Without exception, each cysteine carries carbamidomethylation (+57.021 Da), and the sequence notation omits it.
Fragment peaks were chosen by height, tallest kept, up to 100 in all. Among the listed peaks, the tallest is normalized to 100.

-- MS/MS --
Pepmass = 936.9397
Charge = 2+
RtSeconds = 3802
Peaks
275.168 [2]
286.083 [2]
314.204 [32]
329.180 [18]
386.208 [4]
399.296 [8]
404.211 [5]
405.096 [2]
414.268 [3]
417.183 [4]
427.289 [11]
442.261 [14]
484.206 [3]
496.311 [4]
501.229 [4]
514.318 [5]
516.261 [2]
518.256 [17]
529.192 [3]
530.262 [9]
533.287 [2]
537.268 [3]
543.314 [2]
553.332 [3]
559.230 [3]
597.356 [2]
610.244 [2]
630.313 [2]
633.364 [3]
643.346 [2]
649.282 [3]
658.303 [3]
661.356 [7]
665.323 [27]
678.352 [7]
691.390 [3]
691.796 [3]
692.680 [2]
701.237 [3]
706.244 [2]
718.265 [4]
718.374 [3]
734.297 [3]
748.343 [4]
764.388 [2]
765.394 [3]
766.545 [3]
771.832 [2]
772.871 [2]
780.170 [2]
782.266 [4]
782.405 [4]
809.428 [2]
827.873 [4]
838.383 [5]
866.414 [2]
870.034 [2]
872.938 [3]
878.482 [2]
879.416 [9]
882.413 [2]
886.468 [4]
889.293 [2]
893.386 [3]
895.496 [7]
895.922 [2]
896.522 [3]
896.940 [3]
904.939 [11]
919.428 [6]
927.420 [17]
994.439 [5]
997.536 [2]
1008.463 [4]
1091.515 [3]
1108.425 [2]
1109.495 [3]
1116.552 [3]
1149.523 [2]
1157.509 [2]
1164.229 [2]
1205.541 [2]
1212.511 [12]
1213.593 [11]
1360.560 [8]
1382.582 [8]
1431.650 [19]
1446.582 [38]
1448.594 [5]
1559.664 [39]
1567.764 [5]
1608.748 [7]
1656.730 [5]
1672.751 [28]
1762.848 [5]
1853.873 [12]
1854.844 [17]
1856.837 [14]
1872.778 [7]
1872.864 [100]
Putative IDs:
#1 SLLISM[Oxidation]GM[Oxidation]EDVFNEQK, probability 99%
Modifications: oxidation on M6 and oxidation on M8 | Chemical formula: C79H129N19O29S2 | Calculated mass: 1871.8645 Da | Precursor mass error: +0.2 ppm | Intensity explained: 56% | Cleavages seen: 13 of 15 | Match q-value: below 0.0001 | Measured neutral mass: 1871.865 Da | Residues the ladder does not order: S1-L2, Q15-K16
Fragment annotation:
* 275.168 = y2
* 404.211 = y3
* 518.256 = y4
* 665.323 = y5
* 764.388 = y6
* 879.416 = y7
* 1008.463 = y8
* 1212.511 = y10
* 1446.582 = y12
* 1559.664 = y13
* 1672.751 = y14
* 314.204 = b3
* 427.289 = b4
* 514.318 = b5
* 661.356 = b6
* 718.374 = b7
* 994.439 = b9
* 1109.495 = b10
* 386.208 = y3-H2O
* 501.229 = y4-NH3
* 1382.582 = y12-CH4SO
* 771.832 = y13-NH3²⁺
* 1608.748 = y14-CH4SO
* 827.873 = y14-H2O²⁺
* 496.311 = b5-H2O
* 597.356 = b6-CH4SO
* 643.346 = b6-H2O
* 399.296 = a4
* 633.364 = a6
* 904.939 = p-CH4SO²⁺
* 1872.864 = p

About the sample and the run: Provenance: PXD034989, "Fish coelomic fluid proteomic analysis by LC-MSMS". Cleavage enzyme: trypsin. Spectra from timsTOF Pro.